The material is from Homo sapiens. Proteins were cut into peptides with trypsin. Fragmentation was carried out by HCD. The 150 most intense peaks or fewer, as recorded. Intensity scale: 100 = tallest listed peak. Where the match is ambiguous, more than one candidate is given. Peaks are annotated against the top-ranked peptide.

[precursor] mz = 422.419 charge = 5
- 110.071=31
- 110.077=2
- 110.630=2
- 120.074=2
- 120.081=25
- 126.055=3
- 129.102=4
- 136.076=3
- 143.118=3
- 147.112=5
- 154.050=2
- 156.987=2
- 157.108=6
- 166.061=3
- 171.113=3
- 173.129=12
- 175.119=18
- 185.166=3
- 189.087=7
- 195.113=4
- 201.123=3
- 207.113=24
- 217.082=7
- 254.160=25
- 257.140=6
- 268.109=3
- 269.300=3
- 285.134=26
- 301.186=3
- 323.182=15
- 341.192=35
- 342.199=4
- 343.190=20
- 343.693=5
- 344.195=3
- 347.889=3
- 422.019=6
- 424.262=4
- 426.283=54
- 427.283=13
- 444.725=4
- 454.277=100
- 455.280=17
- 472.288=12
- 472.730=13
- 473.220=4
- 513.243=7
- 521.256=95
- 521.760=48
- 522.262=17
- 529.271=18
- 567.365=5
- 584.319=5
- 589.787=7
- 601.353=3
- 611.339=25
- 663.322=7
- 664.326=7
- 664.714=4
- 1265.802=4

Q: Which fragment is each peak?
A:
y1 +R 175.119
y4 +PQE 529.271
y5^2 +R 343.190
y8^2 +GSD 472.730
y9^2 +P 521.256
y10^2 +H 589.787
y11^2 +F 663.322
b2 +RP 254.160
b3 +S 341.192
b4 +L 454.277
b5 +L 567.365
y1-H2O 157.108
b3-H2O 323.182
a4 426.283
internal SL-CO 173.129
internal SE-CO 189.087
internal SL 201.123
internal SE 217.082
internal FH-CO 257.140
internal FH 285.134
internal PGSDR 513.243
imm H 110.071
imm F 120.081
y5^2 isotope 343.693
y5^2 2nd isotope 344.195
a4 isotope 427.283
b4 isotope 455.280
y9^2 isotope 521.760
y9^2 2nd isotope 522.262

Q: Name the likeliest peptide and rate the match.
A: RPSLLSEFHPGSDRPQER 99%